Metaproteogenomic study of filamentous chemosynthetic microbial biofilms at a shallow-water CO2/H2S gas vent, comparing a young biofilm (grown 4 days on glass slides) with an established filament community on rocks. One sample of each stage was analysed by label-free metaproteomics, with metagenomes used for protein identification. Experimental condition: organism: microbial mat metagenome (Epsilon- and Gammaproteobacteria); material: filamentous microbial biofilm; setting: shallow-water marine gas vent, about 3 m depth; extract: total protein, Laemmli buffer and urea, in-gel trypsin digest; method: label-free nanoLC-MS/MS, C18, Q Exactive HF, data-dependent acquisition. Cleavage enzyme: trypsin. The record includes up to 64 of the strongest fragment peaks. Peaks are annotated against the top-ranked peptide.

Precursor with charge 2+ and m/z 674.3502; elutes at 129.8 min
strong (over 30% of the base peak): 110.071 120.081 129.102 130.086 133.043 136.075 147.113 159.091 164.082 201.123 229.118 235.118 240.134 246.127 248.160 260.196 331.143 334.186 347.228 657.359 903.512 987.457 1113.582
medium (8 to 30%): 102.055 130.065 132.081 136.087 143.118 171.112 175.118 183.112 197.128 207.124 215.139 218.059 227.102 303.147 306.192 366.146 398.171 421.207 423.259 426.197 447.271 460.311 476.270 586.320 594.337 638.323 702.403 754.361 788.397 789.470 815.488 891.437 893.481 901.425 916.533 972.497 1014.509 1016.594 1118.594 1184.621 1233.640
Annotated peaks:
147.113 → y(1) +K
248.160 → y(2) +T
476.270 → y(4) +DL
754.361 → y(6) +YD
901.425 → y(7) +F
1014.509 → y(8) +I
1113.582 → y(9) +V
1184.621 → y(10) +A
164.082 → b(1) +[Delta:H(2)C(2)]-H
235.118 → b(2) +A
334.186 → b(3) +V
447.271 → b(4) +I
594.337 → b(5) +F
987.457 → b(8) +YDD
129.102 → y(1)-H2O
130.086 → y(1)-NH3
136.087 → a(1)
207.124 → a(2)
306.192 → a(3)
110.071 → H immonium
120.081 → F immonium
136.075 → Y immonium
Peptide: [Delta:H(2)C(2)]-HAVIFYDDLTK
Estimated confidence: probable, 85%
Calculated monoisotopic mass: 1346.6871 Da
Precursor error: -0.9 ppm
Share of listed intensity explained: 43%
Cleavages seen: 9 of 10
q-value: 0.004
Neutral mass: 1346.686 Da
Order taken from the database: Y6-D7